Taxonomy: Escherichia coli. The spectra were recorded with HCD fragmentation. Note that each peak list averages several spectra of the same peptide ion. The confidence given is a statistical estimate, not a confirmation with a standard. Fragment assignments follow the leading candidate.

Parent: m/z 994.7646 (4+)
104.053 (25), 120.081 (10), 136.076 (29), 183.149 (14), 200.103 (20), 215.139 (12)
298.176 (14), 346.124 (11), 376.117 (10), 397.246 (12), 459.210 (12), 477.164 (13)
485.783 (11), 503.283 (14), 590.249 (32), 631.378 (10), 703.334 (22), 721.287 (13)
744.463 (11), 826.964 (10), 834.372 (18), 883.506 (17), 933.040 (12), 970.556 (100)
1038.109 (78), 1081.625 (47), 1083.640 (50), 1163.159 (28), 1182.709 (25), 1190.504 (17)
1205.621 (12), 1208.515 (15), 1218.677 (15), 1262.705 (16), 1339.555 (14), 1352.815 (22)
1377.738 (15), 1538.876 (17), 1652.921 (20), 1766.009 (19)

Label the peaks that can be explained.
m/z 970.556: y8
m/z 1038.109: y19 2+
m/z 1083.640: y9
m/z 1081.625: y20 2+
m/z 590.249: b5
m/z 136.076: imm. Y
m/z 1163.159: y21 2+
m/z 104.053: imm. M
m/z 1182.709: y10
m/z 1352.815: y12
m/z 703.334: b6
m/z 200.103: int AQ
m/z 1652.921: y15
m/z 1766.009: y16
m/z 834.372: b7
m/z 883.506: y16 2+
m/z 1190.504: b11-H2O
m/z 1538.876: y14
m/z 1262.705: y23 2+
m/z 1208.515: b11
m/z 1218.677: y22-NH3 2+
m/z 503.283: y4
m/z 298.176: int SPL
m/z 1339.555: b12
m/z 477.164: int TDEM
m/z 397.246: int SPLV
m/z 933.040: y17 2+
m/z 459.210: b4
m/z 215.139: b2
m/z 744.463: y6
m/z 485.783: y8 2+
m/z 346.124: int TDE
m/z 826.964: y15 2+
m/z 376.117: int DEM
m/z 631.378: y5

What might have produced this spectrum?
1. ITDEMLMSASEMLAQYSPLVLNGEGLVLPELKDIQK - 0.99

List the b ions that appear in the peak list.
b2, b4, b5, b6, b7, b11 and b12.